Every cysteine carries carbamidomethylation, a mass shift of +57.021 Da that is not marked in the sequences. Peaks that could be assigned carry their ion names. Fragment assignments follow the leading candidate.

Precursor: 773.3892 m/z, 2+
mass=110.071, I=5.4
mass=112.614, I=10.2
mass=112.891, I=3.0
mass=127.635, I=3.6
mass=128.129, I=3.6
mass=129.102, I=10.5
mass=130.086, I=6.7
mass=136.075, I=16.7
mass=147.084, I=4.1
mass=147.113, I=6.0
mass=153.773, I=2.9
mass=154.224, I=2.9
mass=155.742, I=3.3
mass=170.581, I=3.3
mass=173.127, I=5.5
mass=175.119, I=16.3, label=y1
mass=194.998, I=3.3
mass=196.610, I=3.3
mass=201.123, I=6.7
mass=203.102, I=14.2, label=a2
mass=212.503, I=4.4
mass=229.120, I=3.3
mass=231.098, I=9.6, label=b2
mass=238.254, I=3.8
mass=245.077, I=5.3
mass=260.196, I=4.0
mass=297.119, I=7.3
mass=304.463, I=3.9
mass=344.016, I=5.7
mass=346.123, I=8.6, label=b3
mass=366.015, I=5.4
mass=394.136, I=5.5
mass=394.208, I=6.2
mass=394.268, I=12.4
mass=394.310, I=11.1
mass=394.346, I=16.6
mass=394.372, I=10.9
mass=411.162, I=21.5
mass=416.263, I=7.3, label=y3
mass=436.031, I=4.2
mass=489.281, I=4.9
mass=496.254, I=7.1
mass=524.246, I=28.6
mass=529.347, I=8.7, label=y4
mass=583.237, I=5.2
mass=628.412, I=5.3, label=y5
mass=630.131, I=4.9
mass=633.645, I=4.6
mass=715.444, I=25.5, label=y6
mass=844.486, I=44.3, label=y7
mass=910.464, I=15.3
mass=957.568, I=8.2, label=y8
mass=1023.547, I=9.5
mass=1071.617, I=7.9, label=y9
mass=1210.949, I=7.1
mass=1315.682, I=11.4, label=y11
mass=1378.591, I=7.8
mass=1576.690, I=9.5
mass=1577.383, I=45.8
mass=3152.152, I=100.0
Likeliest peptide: TEDENLESVLLQR (firm, 99%)
Chemical formula: C64H108N18O26; Error: -2.8 ppm; Intensity explained: 26%; Bond coverage: 10 of 12; Order not shown by the fragments: T1-E2, L11-Q12

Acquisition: Sample species: Schistosoma mansoni. Recorded for this sample: material: esophageal fragment of adult worm; time: adult, 45 days after mouse infection. Enzyme used for proteolysis: trypsin. Mass spectrometer used: Q Exactive HF.